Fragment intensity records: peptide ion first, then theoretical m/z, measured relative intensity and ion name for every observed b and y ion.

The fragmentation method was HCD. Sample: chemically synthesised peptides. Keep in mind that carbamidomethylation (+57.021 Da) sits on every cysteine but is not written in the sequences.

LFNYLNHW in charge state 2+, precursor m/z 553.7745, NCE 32
846.39, 100.0 = y6;
342.16, 79.0 = y2;
205.10, 77.0 = y1;
456.20, 56.0 = y3;
261.16, 44.0 = b2;
569.28, 35.0 = y4;
732.35, 33.0 = y5;
993.46, 33.0 = y7;
375.20, 16.0 = b3

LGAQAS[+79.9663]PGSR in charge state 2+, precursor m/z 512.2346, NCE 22
654.26, 100.0 = y6;
416.23, 91.0 = y4;
427.18, 82.0 = y8^2+;
583.22, 68.0 = y5;
370.21, 53.0 = b4;
910.38, 43.0 = y9;
455.69, 40.0 = y9^2+;
391.66, 35.0 = y7^2+;
242.15, 33.0 = b3;
171.11, 26.0 = b2;
441.25, 26.0 = b5;
782.32, 25.0 = y7;
853.36, 17.0 = y8;
175.12, 8.0 = y1;
262.15, 5.0 = y2;
608.24, 5.0 = b6

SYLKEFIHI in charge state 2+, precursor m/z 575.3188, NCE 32
269.16, 100.0 = y2;
251.10, 71.0 = b2;
786.45, 63.0 = y6;
881.48, 40.0 = b7;
899.53, 40.0 = y7;
658.36, 36.0 = y5;
450.27, 22.0 = y7^2+;
393.73, 15.0 = y6^2+;
509.77, 15.0 = b8^2+;
529.31, 13.0 = y4;
382.24, 12.0 = y3;
531.80, 12.0 = y8^2+;
621.32, 12.0 = b5;
364.19, 10.0 = b3;
1018.54, 5.0 = b8;
132.10, 4.0 = y1;
492.28, 3.0 = b4

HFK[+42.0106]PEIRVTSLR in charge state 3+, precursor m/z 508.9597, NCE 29
694.41, 100.0 = y11^2+;
422.77, 62.0 = y7^2+;
620.87, 58.0 = y10^2+;
535.82, 25.0 = y9^2+;
285.13, 19.0 = b2;
681.34, 16.0 = b5;
175.12, 11.0 = y1;
455.24, 9.0 = b3;
619.34, 6.0 = b10^2+;
476.28, 4.0 = y4;
575.35, 4.0 = y5;
675.88, 4.0 = b11^2+;
375.24, 1.0 = y3

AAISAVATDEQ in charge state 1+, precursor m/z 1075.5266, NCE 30
414.23, 100.0 = b5;
513.30, 89.0 = b6;
343.20, 32.0 = b4;
584.34, 27.0 = b7;
256.17, 20.0 = b3;
800.41, 11.0 = b9;
685.39, 10.0 = b8;
563.23, 9.0 = y5;
147.08, 6.0 = y1;
143.08, 4.0 = b2

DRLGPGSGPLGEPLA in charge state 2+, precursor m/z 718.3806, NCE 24
300.19, 100.0 = y3;
1136.57, 64.0 = b12;
617.31, 21.0 = b13^2+;
673.86, 21.0 = b14^2+;
568.79, 15.0 = b12^2+;
950.51, 13.0 = b10;
683.35, 6.0 = b7;
442.24, 5.0 = b4;
740.37, 5.0 = b8;
385.22, 4.0 = b3;
1007.53, 4.0 = b11;
203.14, 3.0 = y2;
272.14, 3.0 = b2;
429.23, 3.0 = y4;
486.26, 3.0 = y5;
504.27, 3.0 = b11^2+;
696.39, 3.0 = y7;
753.41, 3.0 = y8;
596.32, 2.0 = b6;
994.52, 2.0 = y11;
475.76, 1.0 = b10^2+;
1051.54, 1.0 = y12